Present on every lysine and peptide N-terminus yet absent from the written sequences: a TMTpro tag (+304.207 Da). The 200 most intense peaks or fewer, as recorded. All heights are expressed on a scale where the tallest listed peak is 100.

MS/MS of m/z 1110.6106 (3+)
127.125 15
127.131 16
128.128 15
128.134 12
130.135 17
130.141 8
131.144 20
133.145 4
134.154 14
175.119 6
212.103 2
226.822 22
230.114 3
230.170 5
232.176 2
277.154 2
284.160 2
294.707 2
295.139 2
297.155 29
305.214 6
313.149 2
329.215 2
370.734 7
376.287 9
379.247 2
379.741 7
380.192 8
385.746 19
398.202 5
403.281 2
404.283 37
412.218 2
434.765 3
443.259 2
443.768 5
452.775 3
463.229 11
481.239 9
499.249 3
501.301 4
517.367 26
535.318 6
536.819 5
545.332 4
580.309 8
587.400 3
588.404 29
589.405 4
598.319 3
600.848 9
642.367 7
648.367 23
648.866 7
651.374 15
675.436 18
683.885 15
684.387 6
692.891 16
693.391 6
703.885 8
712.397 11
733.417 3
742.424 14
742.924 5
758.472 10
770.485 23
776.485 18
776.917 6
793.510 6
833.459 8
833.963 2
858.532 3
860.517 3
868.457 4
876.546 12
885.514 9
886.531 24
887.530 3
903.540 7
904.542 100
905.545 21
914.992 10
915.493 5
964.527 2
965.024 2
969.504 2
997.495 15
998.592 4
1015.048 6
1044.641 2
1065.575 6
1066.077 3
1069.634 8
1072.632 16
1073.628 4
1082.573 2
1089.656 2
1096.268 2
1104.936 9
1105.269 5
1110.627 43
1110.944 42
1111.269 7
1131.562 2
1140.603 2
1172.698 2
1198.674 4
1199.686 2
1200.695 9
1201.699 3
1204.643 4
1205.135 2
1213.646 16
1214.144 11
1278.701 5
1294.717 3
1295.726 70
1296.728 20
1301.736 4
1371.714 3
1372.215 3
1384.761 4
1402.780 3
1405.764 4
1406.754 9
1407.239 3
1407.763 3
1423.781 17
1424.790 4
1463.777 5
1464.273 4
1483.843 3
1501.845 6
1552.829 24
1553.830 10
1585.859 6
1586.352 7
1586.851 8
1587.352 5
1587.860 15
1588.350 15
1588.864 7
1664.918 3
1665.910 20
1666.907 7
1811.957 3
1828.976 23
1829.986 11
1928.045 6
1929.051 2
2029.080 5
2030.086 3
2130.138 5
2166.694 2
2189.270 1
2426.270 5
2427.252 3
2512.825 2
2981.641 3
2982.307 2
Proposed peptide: VIASTQPAQTTVYLEQPEAIDYKR [99%]
Mods: only the fixed ones
Mass error: -1.9 ppm
Precursor neutral mass: 3328.810 Da
Order not fixed by the main ion series: P7-A8, Y22-K23
Assigned peaks: {"127.125": "reporter", "127.131": "reporter", "128.128": "reporter", "128.134": "reporter", "130.135": "reporter", "130.141": "reporter", "131.144": "reporter", "133.145": "reporter", "134.154": "reporter", "175.119": "y(1)", "212.103": "TQ-18 internal", "230.114": "TQ internal", "277.154": "YL internal", "297.155": "QPA internal", "305.214": "intact tag", "376.287": "a(1)", "385.746": "y(3)^2+", "398.202": "TQPA internal", "404.283": "b(1)", "443.259": "y(4)^2+", "499.249": "PAQTT internal", "517.367": "b(2)", "535.318": "y(6)^2+", "588.404": "b(3)", "589.405": "b(3) isotope", "598.319": "PAQTTV internal", "648.367": "y(8)^2+", "648.866": "y(8)^2+ isotope", "675.436": "b(4)", "703.885": "y(9)-17^2+", "712.397": "y(9)^2+", "758.472": "b(5)-18", "770.485": "y(3)", "776.485": "b(5)", "776.917": "y(10)^2+", "833.459": "y(11)^2+", "833.963": "y(11)^2+ isotope", "876.546": "a(6)", "885.514": "y(4)", "886.531": "b(6)-18", "887.530": "b(6)-18 isotope", "904.542": "b(6)", "905.545": "b(6) isotope", "914.992": "y(12)^2+", "915.493": "y(12)^2+ isotope", "964.527": "y(13)^2+", "965.024": "y(13)^2+ isotope", "998.592": "y(5)", "1015.048": "y(14)^2+", "1044.641": "a(8)", "1065.575": "y(15)^2+", "1066.077": "y(15)^2+ isotope", "1069.634": "y(6)", "1072.632": "b(8)", "1073.628": "b(8) isotope", "1104.936": "prec-17^3+", "1105.269": "prec-17^3+ isotope", "1172.698": "a(9)", "1198.674": "y(7)", "1199.686": "y(7) isotope", "1200.695": "b(9)", "1201.699": "b(9) isotope", "1204.643": "y(18)-18^2+", "1205.135": "y(18)-18^2+ isotope", "1213.646": "y(18)^2+", "1214.144": "y(18)^2+ isotope", "1278.701": "y(8)-17", "1295.726": "y(8)", "1296.728": "y(8) isotope", "1301.736": "b(10)", "1371.714": "y(21)^2+", "1372.215": "y(21)^2+ isotope", "1402.780": "b(11)", "1405.764": "y(9)-18", "1406.754": "y(9)-17", "1407.239": "y(22)^2+", "1407.763": "y(9)-17 isotope", "1423.781": "y(9)", "1424.790": "y(9) isotope", "1463.777": "y(23)^2+", "1464.273": "y(23)^2+ isotope", "1483.843": "b(12)-18", "1501.845": "b(12)", "1552.829": "y(10)", "1553.830": "y(10) isotope", "1664.918": "b(13)", "1665.910": "y(11)", "1666.907": "y(11) isotope", "1811.957": "y(12)-17", "1828.976": "y(12)", "1829.986": "y(12) isotope", "1928.045": "y(13)", "1929.051": "y(13) isotope", "2029.080": "y(14)", "2030.086": "y(14) isotope", "2130.138": "y(15)", "2426.270": "y(18)"}

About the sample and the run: The digestion used trypsin. The experiment used Orbitrap Fusion Lumos as its mass spectrometer.